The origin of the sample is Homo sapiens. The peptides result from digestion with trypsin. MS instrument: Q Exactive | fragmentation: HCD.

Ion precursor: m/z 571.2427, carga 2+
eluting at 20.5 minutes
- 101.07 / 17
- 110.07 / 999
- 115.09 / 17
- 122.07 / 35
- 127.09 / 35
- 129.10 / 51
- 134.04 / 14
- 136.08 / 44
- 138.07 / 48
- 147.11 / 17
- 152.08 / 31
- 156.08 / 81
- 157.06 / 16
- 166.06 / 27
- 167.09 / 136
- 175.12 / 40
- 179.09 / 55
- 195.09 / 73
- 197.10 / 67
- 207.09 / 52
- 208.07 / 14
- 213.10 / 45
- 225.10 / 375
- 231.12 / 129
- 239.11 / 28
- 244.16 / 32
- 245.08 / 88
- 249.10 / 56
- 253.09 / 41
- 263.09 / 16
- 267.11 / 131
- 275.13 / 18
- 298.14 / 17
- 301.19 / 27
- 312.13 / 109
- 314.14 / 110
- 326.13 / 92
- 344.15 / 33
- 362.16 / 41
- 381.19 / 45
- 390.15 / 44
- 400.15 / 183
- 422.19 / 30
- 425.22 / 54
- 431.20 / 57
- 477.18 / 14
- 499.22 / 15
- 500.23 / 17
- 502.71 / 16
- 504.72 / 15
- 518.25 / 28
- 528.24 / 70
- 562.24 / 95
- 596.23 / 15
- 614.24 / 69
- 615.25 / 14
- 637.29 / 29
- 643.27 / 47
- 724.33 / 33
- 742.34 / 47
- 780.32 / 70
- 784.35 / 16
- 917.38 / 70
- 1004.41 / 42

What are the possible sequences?
HSHHDKHED
Estimated probability: 99%

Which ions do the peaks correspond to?
110.07 imm H, 134.04 y1, 197.10 a2, 207.09 b2-H2O, 225.10 b2, 239.11 HE-CO internal, 245.08 y2-H2O, 249.10 HE-H2O internal, 253.09 HD internal, 263.09 y2, 267.11 HE internal, 275.13 HH internal, 344.15 b3-H2O, 362.16 b3, 381.19 HDK internal, 390.15 HHD internal, 400.15 y3, 431.20 b7-H2O^2+, 477.18 SHHD internal, 499.22 b4, 502.71 y8^2+, 504.72 b8^2+, 518.25 HHDK internal, 528.24 y4, 562.24 p-H2O^2+, 596.23 b5-H2O, 614.24 b5, 643.27 y5, 724.33 b6-H2O, 742.34 b6, 780.32 y6, 917.38 y7

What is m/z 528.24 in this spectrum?
It is y4 at m/z 528.24: the last 4 residues (KHED), charge 1+.

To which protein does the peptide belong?
Filaggrin (FLG, P20930), residues 104 to 112.

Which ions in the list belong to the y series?
y1, y2, y3, y4, y5, y6, y7 and y8.